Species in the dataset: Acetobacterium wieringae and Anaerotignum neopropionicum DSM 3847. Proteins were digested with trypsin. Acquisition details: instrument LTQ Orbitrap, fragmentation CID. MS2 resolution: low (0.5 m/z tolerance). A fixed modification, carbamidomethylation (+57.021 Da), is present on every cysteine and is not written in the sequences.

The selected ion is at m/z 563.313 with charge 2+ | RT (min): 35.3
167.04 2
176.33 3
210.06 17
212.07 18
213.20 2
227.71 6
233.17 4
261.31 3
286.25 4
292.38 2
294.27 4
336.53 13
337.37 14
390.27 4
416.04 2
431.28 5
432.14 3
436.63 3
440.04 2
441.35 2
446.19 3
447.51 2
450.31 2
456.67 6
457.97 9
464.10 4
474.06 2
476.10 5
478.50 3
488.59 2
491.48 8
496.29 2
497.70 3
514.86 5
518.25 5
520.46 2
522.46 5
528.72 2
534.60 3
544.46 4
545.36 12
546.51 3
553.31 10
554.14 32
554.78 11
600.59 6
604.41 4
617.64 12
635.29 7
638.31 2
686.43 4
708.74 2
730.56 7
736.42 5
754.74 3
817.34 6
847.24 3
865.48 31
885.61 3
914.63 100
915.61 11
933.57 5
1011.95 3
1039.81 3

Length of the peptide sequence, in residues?
Residues: 9.

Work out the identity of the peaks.
y5 = 635.29, y6 +T = 736.42, y7 +E = 865.48, b2 +IF = 261.31, b3 +E = 390.27, b4 +T = 491.48, b5 +I = 604.41, a2 = 233.17, prec-H2O(2+) = 554.14

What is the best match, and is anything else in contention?
IFETIEFVK
Match confidence: secure

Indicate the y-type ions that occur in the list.
y5, y6 and y7.

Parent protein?
GTPase Der (der, A0A1F2PG72, Acetobacterium wieringae), residues 341 to 349.

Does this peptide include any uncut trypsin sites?
Count: 0.

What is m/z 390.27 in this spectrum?
m/z 390.27, ion b3, the first 3 residues (IFE), charge 1+.